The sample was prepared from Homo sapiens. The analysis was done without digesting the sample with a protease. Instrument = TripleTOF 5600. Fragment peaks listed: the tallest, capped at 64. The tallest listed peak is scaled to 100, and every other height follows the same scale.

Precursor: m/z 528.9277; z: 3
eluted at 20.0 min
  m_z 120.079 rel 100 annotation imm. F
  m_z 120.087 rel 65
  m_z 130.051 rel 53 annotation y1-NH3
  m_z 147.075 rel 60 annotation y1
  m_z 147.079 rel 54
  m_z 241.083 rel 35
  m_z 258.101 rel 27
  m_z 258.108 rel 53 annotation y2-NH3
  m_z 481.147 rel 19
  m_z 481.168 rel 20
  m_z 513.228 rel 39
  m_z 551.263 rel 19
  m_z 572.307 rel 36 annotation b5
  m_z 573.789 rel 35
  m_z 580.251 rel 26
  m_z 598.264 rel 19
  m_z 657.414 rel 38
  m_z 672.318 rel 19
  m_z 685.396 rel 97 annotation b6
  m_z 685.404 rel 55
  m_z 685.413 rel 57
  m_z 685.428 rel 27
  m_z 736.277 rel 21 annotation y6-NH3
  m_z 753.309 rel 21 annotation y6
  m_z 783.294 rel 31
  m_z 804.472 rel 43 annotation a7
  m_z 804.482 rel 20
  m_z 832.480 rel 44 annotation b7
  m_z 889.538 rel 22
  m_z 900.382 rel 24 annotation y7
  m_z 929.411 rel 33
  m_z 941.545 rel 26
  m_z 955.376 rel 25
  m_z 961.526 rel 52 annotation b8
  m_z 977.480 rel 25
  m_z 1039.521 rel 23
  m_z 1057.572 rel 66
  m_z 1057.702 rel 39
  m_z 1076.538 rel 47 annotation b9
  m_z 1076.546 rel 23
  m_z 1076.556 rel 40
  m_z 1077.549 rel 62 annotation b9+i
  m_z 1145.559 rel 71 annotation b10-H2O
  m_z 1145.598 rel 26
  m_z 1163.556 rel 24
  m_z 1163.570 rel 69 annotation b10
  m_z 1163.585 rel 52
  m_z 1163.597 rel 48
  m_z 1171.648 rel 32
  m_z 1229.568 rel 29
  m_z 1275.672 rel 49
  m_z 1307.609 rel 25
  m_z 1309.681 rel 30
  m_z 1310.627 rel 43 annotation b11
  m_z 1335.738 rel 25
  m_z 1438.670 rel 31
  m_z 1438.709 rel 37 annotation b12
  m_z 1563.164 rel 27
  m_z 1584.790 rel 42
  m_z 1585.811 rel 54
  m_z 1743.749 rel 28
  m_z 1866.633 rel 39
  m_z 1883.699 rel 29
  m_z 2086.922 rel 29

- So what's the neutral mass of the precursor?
  Result 1583.761 Da; calc: (m/z − 1.00728) × 3.

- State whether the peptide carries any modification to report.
  No modifications to list.

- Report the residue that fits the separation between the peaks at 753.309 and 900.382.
  The step is 147.073; phenylalanine (F) has residue mass 147.068 and matches it.

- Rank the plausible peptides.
  VSRQTLFEDSFQQ
Assignment confidence: 99%